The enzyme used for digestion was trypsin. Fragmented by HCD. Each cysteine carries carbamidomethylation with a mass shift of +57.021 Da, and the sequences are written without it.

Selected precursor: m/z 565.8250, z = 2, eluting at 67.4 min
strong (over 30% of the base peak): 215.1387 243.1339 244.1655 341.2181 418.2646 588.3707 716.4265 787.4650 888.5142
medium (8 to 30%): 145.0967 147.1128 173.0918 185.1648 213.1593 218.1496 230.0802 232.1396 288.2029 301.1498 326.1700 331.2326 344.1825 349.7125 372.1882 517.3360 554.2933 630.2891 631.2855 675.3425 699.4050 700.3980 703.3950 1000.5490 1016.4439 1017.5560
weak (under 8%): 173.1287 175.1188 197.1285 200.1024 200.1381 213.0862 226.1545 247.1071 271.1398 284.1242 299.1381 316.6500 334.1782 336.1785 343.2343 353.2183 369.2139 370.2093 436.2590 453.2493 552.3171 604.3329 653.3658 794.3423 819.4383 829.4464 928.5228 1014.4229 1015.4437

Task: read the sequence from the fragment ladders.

The precursor at m/z 565.8250, charge 2+, has a neutral mass of 1129.635 Da.

y-ion series, C-terminus onward, starting at 19.018 (water plus a proton):
y1 147.1128: +128.0950 = K
y2 218.1496: +71.0368 = A
y3 331.2326: +113.0830 = L/I
y4 418.2646: +87.0320 = S
y5 517.3360: +99.0714 = V
y6 588.3707: +71.0347 = A
y7 716.4265: +128.0558 = Q
y8 787.4650: +71.0385 = A
y9 888.5142: +101.0492 = T
y10 1017.5560: +129.0418 = E
Going from the last y ion to the whole peptide (MH+): 113.09 = L/I

The b ladder begins at 1.007 (a proton) and is read from the N-terminus:
b2 243.1339: +242.1266 = a gap that fits E + L/I, or K + N (order open)
b3 344.1825: +101.0486 = T

Match: LETAQAVSLAK, calculated mass 1129.634 Da. The mass differences alone cannot distinguish L from I.

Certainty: 99%
Matched peaks: 145.10: int(TA-CO), 147.11: y1, 173.09: int(TA), 200.10: int(AQ), 200.14: y2-H2O, 215.14: a2, 218.15: y2, 243.13: b2, 271.14: int(AQA), 301.15: int(TAQ), 326.17: b3-H2O, 331.23: y3, 344.18: b3, 349.71: y7-H2O(2+), 370.21: int(AQAV), 372.19: int(TAQA), 418.26: y4, 517.34: y5, 588.37: y6, 699.41: y7-NH3, 716.43: y7, 787.47: y8, 888.51: y9, 1017.56: y10